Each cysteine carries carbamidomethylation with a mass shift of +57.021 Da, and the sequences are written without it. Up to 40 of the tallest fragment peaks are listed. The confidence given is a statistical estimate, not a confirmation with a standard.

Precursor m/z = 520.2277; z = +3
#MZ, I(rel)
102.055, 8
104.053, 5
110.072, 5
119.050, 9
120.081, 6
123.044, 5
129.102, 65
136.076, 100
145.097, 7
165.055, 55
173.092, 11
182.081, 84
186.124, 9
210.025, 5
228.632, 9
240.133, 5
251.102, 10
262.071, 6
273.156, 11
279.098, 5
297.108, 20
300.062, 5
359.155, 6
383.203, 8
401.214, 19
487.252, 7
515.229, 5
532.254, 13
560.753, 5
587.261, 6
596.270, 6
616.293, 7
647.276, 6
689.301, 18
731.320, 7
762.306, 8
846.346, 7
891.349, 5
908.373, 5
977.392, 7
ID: SGKQMN(deam)DEKTAADY (0.98)
Formula: C63H99N17O27S
Calculated mass: 1557.6617 Da
Precursor error: -0.3 ppm
Bonds covered: 10 of 13
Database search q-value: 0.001
Protein: Ubiquitin-like protein NEDD8 (NEDD8, Q15843)
Precursor neutral mass: 1557.661 Da
Fragment annotation: 102.06 -> E immonium, 104.05 -> M immonium, 136.08 -> Y immonium, 145.10 -> internal TA-CO, 173.09 -> internal TA, 182.08 -> y1, 186.12 -> internal GK, 273.16 -> b3, 279.10 -> y2-H2O, 297.11 -> y2, 359.16 -> internal TAAD, 383.20 -> b4-H2O, 401.21 -> b4, 515.23 -> b5-NH3, 532.25 -> b5, 560.75 -> b10^2, 587.26 -> b11-H2O^2, 596.27 -> b11^2, 647.28 -> b6, 689.30 -> b13^2, 762.31 -> b7, 891.35 -> b8

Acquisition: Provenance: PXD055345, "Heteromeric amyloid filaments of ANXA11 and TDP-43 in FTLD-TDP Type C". The origin of the sample is Homo sapiens. Recorded for this sample: material: prefrontal cortex, sarkosyl-insoluble filament extract; clinical group: FTLD-TDP type C; extract: sarkosyl-insoluble, chymotrypsin digest; fraction: 1. Digestion: chymotrypsin. MS/MS on Q Exactive Plus, fragmentation by HCD.